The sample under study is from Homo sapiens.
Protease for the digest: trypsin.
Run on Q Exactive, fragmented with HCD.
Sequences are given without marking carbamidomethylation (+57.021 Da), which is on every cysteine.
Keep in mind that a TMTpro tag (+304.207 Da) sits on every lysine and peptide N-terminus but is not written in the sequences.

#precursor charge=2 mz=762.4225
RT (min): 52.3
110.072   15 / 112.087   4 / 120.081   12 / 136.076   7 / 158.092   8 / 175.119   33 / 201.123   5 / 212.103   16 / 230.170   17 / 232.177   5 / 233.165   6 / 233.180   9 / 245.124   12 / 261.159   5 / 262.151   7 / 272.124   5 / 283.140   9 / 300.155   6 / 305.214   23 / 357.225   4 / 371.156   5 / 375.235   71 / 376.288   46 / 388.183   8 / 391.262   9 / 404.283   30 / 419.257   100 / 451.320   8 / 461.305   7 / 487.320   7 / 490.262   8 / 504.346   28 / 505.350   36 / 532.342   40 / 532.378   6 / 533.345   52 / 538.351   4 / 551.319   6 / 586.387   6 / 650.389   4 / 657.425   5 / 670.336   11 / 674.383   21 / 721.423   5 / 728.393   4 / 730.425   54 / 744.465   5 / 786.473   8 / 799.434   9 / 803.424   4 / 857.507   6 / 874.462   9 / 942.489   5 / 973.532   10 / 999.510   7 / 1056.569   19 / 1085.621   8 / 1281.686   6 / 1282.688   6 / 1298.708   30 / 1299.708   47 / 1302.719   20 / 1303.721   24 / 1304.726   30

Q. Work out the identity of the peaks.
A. 175.119 is y1; 262.151 is y2; 375.235 is y3; 490.262 is y4; 674.383 is y6; 803.424 is y7; 874.462 is y8; 973.532 is y9; 404.283 is b1; 551.319 is b2; 650.389 is b3; 721.423 is b4; 158.092 is y1-NH3; 245.124 is y2-NH3; 357.225 is y3-H2O; 1056.569 is y10-CH4SO; 487.320 is b2-CH4SO; 586.387 is b3-CH4SO; 657.425 is b4-CH4SO; 786.473 is b5-CH4SO; 857.507 is b6-CH4SO; 1085.621 is b8-CH4SO; 376.288 is a1; 730.425 is precursor-CH4SO++; 272.124 is int AEA; 300.155 is int VAE; 112.087 is immonium R-NH3; 305.214 is tag ion

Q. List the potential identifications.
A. VM(ox)VAEALDISR - secure

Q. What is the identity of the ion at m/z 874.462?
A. m/z 874.462: y8, the last 8 residues (AEALDISR), charge 1+.